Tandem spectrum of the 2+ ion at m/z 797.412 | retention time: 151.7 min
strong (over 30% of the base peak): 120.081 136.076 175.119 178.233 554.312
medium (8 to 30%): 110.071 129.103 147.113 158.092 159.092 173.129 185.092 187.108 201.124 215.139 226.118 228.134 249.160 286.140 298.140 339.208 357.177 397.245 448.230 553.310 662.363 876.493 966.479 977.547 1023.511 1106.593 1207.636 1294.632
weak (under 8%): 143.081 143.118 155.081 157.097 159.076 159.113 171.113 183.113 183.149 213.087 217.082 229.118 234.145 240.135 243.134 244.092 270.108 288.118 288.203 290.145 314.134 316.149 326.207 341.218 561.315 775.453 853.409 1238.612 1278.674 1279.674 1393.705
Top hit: VTDATETTITISWR 99%
Mods: none
Calculated monoisotopic mass: 1592.8046 Da
Matched intensity: 30%
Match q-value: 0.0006
Protein: Fibronectin (FN1, P02751)
Protein positions: 1913-1926
Organism: Homo sapiens
Observed mass: 1592.809 Da
Identified fragments:
158.092 → y1-NH3
159.092 → imm W
173.129 → a2
175.119 → y1
183.113 → b2-H2O
201.124 → b2
270.108 → int TDA-H2O
288.118 → int TDA
298.140 → b3-H2O
316.149 → b3
448.230 → y3
561.315 → y4
662.363 → y5
775.453 → y6
876.493 → y7
977.547 → y8
1106.593 → y9
1207.636 → y10
1278.674 → y11
1279.674 → y11 isotope
1393.705 → y12

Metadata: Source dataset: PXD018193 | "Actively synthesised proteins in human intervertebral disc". Taxonomy: Homo sapiens. Experimental condition: material: nucleus pulposus; treatment: ex vivo explant culture with heavy arginine and lysine in hypoxia (1% oxygen); time: 7 days; medium: arginine- and lysine-free alpha-MEM with 10% dialysed FBS, Arg6 and Lys4. Proteins were proteolysed with trypsin. Instrument: Orbitrap Fusion Lumos, HCD.